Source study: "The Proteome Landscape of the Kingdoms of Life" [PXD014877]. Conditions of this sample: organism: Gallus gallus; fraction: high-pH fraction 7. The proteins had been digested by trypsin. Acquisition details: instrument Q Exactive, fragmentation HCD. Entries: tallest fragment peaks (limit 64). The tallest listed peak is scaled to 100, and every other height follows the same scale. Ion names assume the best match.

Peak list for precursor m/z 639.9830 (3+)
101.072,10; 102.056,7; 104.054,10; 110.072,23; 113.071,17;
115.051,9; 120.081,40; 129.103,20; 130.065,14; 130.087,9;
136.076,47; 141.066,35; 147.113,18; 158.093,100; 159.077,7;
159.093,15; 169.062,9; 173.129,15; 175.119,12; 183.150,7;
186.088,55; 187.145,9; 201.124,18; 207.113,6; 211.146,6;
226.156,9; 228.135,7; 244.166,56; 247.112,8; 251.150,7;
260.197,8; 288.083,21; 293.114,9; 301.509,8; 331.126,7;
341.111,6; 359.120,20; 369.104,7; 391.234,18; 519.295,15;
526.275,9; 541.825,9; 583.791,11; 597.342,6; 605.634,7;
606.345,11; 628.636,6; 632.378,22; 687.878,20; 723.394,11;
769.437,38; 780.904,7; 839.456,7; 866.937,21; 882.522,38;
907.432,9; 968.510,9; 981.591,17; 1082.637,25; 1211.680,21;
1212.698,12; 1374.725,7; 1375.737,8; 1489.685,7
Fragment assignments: y1+ +K (147.113) | y2+ +P (244.166) | y3+ +F (391.234) | y4+ +Q (519.295) | y5+ +I (632.378) | y6+ +H (769.437) | y7+ +L (882.522) | y8+ +V (981.591) | y9+ +T (1082.637) | y9++ (541.825) | y10+ +E (1211.680) | y10++ (606.345) | y11++ +Y (687.878) | y12++ +A (723.394) | y13++ +D (780.904) | y15++ +GD (866.937) | b2+ +NA (186.088) | y1-H2O+ (129.103) | y1-NH3+ (130.087) | y2-H2O+ (226.156) | y10-H2O++ (597.342) | b2-NH3+ (169.062) | b4-NH3+ (341.111) | a2+ (158.093) | internal TV-CO (173.129) | internal TV (201.124) | internal LH (251.150) | internal GDD (288.083) | internal YE (293.114) | internal AGDD (359.120) | internal HIQF (526.275) | immonium Q (101.072) | immonium E (102.056) | immonium H (110.072) | immonium F (120.081) | immonium Y (136.076)
Peptide: NAGDDAYETVLHIQFPK
Chance of being right: 99%
Other candidates: none
Molecular formula: C86H128N22O28 | Monoisotopic mass: 1916.9268 Da | Mass error: +0.2 ppm | Backbone bonds with an ion: 14 of 16 | Specificity: one end was not made by the enzyme